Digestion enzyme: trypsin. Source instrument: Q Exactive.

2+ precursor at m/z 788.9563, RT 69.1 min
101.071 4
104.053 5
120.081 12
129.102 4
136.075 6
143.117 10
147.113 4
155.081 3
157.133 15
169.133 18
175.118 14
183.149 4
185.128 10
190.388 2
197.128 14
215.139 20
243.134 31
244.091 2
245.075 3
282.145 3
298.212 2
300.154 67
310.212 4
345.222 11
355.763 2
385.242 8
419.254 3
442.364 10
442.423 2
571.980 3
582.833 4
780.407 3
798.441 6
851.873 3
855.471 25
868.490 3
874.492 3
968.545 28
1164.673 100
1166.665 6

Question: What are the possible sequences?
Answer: IEGIPVLGPIQDVAR
Confidence: 99%
Other contenders: none in contention

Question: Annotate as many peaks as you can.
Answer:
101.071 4 Imm-Q
104.053 5 ?
120.081 12 ?
129.102 4 ?
136.075 6 ?
143.117 10 ?
147.113 4 ?
155.081 3 internal GP
157.133 15 ?
169.133 18 internal PV-28
175.118 14 y1
183.149 4 ?
185.128 10 ?
190.388 2 ?
197.128 14 internal PV
215.139 20 a2
243.134 31 b2
244.091 2 internal QD
245.075 3 ?
282.145 3 b3-18
298.212 2 ?
300.154 67 b3
310.212 4 internal IPV
345.222 11 y3
355.763 2 ?
385.242 8 ?
419.254 3 ?
442.364 10 ?
442.423 2 ?
571.980 3 ?
582.833 4 y11^2
780.407 3 ?
798.441 6 y7
851.873 3 ?
855.471 25 y8
868.490 3 ?
874.492 3 ?
968.545 28 y9
1164.673 100 y11
1166.665 6 ?

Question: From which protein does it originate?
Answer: Polysaccharide biosynthesis protein CapD-like domain-containing protein (HMPREF9195_01927, A0AA87NP98, Treponema medium), residues 52 to 66.